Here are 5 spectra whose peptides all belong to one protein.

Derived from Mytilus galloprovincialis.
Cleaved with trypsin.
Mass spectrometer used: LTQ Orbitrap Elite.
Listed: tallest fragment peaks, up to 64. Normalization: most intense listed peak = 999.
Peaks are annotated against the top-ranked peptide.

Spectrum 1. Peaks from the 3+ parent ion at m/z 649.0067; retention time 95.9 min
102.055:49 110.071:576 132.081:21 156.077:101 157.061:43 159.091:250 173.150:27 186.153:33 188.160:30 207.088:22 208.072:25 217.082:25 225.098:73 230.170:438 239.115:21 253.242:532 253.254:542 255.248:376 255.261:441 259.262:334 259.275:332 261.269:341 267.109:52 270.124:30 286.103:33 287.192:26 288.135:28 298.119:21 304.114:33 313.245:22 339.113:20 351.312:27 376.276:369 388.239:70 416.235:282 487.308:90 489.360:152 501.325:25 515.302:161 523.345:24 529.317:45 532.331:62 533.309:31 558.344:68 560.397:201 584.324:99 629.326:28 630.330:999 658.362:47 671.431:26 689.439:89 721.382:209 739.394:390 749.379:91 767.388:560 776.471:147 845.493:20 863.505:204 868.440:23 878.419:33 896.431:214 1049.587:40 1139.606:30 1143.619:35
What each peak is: 102.055 = E immonium | 110.071 = H immonium | 159.091 = W immonium | 217.082 = internal SE | 230.170 = cleaved tag | 239.115 = internal HE-CO | 267.109 = internal HE | 286.103 = internal SSE-H2O | 287.192 = b1 | 304.114 = internal SSE | 376.276 = y1 | 388.239 = a2 | 416.235 = b2 | 487.308 = a3 | 489.360 = y2 | 515.302 = b3 | 560.397 = y3 | 630.330 = b4 | 671.431 = y4-H2O | 689.439 = y4 | 739.394 = a5 | 749.379 = b5-H2O | 767.388 = b5 | 776.471 = y5 | 845.493 = y6-H2O | 863.505 = y6 | 868.440 = a6 | 878.419 = b6-H2O | 896.431 = b6 | 1049.587 = y7
Candidate: (tmt)-GEVN(deam)HEWSSEAIK(tmt)
Match confidence: 99%

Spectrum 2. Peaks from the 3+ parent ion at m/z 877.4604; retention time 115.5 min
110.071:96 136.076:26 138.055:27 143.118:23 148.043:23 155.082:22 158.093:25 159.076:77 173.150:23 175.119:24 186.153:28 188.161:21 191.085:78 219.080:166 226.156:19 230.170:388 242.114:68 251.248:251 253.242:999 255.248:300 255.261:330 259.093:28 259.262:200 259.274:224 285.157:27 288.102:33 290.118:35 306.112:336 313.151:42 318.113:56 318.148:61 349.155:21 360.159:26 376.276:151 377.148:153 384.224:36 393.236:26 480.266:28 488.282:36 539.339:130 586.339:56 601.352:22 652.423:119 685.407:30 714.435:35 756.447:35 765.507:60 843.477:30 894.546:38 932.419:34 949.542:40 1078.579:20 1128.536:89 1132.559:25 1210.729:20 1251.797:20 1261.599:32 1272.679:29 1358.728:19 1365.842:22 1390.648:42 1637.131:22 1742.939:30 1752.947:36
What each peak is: 136.076 = Y immonium | 159.076 = b2 | 230.170 = cleaved tag | 242.114 = b3-CH4SO | 288.102 = b3-H2O | 290.118 = internal AM(ox)A | 306.112 = b3 | 313.151 = b4-CH4SO | 318.148 = internal M(ox)AV | 349.155 = a4 | 376.276 = y1 | 377.148 = b4 | 539.339 = y2 | 601.352 = internal NK(tmt)E | 652.423 = y3 | 714.435 = internal EINK(tmt) | 765.507 = y4 | 894.546 = y5 | 1251.797 = y6 | 1365.842 = y7
Candidate: SAM(ox)AVEESSDEINK(tmt)EILYK(tmt)
Match confidence: 99%

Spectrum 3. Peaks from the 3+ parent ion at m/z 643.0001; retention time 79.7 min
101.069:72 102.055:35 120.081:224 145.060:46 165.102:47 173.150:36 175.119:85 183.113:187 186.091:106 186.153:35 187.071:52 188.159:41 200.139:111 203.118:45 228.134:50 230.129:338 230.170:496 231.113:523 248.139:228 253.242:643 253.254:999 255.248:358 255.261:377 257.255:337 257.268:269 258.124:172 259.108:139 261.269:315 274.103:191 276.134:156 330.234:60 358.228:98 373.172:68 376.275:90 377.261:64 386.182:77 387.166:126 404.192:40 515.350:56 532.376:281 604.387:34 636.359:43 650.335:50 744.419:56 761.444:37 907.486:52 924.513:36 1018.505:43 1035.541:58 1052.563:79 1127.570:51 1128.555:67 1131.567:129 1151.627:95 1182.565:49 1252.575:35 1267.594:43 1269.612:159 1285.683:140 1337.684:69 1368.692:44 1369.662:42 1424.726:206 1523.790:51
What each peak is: 101.069 = a1 | 102.055 = E immonium | 120.081 = F immonium | 175.119 = y1 | 230.170 = cleaved tag | 248.139 = a2 | 258.124 = b2-H2O | 259.108 = b2-NH3 | 274.103 = internal SGE | 276.134 = b2 | 373.172 = internal VSGE | 386.182 = b3-H2O | 387.166 = b3-NH3 | 404.192 = b3 | 515.350 = y2-NH3 | 532.376 = y2 | 744.419 = y4-NH3 | 761.444 = y4 | 907.486 = y5-NH3 | 924.513 = y5 | 1035.541 = y6-NH3 | 1052.563 = y6 | 1151.627 = y7 | 1337.684 = y9 | 1424.726 = y10 | 1523.790 = y11
Candidate: QFQVSGEVQYNDK(tmt)R
Match confidence: 99%

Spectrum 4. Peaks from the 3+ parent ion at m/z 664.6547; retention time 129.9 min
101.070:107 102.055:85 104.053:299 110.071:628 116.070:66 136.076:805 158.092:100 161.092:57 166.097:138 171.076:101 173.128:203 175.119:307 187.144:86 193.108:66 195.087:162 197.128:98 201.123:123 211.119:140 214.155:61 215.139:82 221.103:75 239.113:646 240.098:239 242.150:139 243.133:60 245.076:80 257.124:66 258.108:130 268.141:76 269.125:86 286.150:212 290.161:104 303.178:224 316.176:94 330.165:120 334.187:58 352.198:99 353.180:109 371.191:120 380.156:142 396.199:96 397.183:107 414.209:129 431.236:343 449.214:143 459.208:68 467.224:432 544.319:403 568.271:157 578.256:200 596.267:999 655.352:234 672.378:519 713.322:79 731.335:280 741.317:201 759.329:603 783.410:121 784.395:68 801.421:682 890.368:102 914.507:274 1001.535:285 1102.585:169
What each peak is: 101.070 = Q immonium | 102.055 = E immonium | 104.053 = M immonium | 110.071 = H immonium | 136.076 = Y immonium | 158.092 = y1-NH3 | 173.128 = internal SL-CO | 175.119 = y1 | 187.144 = internal TI-CO | 197.128 = internal TI-H2O | 201.123 = internal SL | 211.119 = a2 | 214.155 = internal QL-CO | 215.139 = internal TI | 221.103 = b2-H2O | 239.113 = b2 | 240.098 = internal EQ-H2O | 242.150 = internal QL | 243.133 = internal LE | 245.076 = internal DE | 257.124 = internal QQ | 258.108 = internal EQ | 286.150 = y2-NH3 | 303.178 = y2 | 330.165 = internal TID | 334.187 = b3-H2O | 352.198 = b3 | 353.180 = internal LEQ-H2O | 371.191 = internal LEQ | 414.209 = y3-NH3 | 431.236 = y3 | 449.214 = b4-H2O | 459.208 = internal TIDE | 467.224 = b4 | 544.319 = y4 | 568.271 = a5 | 578.256 = b5-H2O | 596.267 = b5 | 655.352 = y5-NH3 | 672.378 = y5 | 731.335 = a6 | 741.317 = b6-H2O | 759.329 = b6 | 783.410 = y6-H2O | 784.395 = y6-NH3 | 801.421 = y6 | 890.368 = b7 | 914.507 = y7 | 1001.535 = y8 | 1102.585 = y9
Candidate: HTIDEYMTSLEQLQQR
Match confidence: 99%

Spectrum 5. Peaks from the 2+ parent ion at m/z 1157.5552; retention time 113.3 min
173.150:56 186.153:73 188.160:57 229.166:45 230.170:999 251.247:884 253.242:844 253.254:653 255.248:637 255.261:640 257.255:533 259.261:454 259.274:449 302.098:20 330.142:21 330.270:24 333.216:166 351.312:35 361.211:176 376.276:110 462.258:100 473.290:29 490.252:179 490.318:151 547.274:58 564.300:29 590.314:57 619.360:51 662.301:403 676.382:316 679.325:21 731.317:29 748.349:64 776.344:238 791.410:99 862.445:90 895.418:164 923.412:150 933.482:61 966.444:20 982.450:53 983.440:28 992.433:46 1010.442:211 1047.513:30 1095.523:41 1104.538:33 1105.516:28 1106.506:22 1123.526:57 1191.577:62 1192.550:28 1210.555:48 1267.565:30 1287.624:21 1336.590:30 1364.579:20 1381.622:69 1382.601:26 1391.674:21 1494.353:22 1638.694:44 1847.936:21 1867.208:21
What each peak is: 230.170 = cleaved tag | 302.098 = internal EGD | 330.142 = internal SGNA | 333.216 = a1 | 361.211 = b1 | 376.276 = y1 | 462.258 = a2 | 473.290 = y2-NH3 | 490.252 = b2 | 490.318 = y2 | 547.274 = b3 | 619.360 = y3 | 662.301 = b4 | 676.382 = y4 | 748.349 = a5 | 776.344 = b5 | 791.410 = y5 | 862.445 = y6 | 895.418 = a6 | 923.412 = b6 | 933.482 = y7 | 982.450 = a7 | 992.433 = b7-H2O | 1010.442 = b7 | 1104.538 = y9 | 1105.516 = b8-H2O | 1106.506 = b8-NH3 | 1123.526 = b8 | 1191.577 = y10 | 1192.550 = b9-H2O | 1210.555 = b9 | 1287.624 = y11-NH3 | 1381.622 = b11
Candidate: (tmt)-MEGDNFSLSGNAAN(deam)GENK(tmt)
Match confidence: 99%

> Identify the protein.
VWFD domain-containing protein (MGAL_10B092382A, A0A8B6HNF8).